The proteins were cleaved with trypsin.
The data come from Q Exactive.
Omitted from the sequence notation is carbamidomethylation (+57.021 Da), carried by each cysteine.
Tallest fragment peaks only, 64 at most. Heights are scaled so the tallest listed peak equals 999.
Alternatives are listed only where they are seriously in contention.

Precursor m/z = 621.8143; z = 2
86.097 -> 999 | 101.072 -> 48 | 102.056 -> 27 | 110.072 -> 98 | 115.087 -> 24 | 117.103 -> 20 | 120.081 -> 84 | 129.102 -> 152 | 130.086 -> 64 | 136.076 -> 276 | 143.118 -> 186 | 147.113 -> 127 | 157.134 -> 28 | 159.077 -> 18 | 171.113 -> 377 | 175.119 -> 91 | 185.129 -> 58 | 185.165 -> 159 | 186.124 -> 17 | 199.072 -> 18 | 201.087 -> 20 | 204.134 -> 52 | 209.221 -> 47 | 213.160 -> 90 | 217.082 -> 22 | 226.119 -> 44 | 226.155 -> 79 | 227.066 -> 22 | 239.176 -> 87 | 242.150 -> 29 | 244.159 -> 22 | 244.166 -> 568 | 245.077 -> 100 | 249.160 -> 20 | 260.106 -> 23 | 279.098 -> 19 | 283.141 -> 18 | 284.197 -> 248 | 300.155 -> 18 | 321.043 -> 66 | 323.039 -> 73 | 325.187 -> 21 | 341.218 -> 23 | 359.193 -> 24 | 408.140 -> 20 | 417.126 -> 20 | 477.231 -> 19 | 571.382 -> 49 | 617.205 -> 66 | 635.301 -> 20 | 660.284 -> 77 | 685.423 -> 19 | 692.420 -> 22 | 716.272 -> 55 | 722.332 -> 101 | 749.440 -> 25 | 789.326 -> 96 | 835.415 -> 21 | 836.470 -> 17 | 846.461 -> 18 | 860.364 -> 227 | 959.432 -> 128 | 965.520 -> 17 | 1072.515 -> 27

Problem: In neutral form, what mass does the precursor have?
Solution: Evaluating 2 × (m/z − 1.00728) gives 1241.614 Da.

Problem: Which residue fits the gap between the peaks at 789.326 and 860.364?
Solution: The spacing of 71.038 matches alanine (A), whose residue mass is 71.037.

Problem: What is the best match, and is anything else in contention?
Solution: VAIVAEGEDDPK (near certain)

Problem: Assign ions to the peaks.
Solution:
m/z 147.113: y1
m/z 244.166: y2
m/z 359.193: y3
m/z 660.284: y6
m/z 789.326: y7
m/z 860.364: y8
m/z 959.432: y9
m/z 1072.515: y10
m/z 171.113: b2
m/z 284.197: b3
m/z 129.102: y1-18
m/z 130.086: y1-17
m/z 226.155: y2-18
m/z 143.118: a2
m/z 157.134: internal-AI-28
m/z 185.129: internal-AI
m/z 185.165: internal-IV-28
m/z 201.087: internal-AE
m/z 213.160: internal-IV
m/z 217.082: internal-ED-28
m/z 227.066: internal-ED-18
m/z 245.077: internal-ED
m/z 300.155: internal-VAE
m/z 417.126: internal-GEDD
m/z 86.097: imm. L/I
m/z 102.056: imm. E

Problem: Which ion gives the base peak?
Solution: The signal at m/z 86.097 corresponds to imm. L/I, namely the immonium ion of leucine or isoleucine.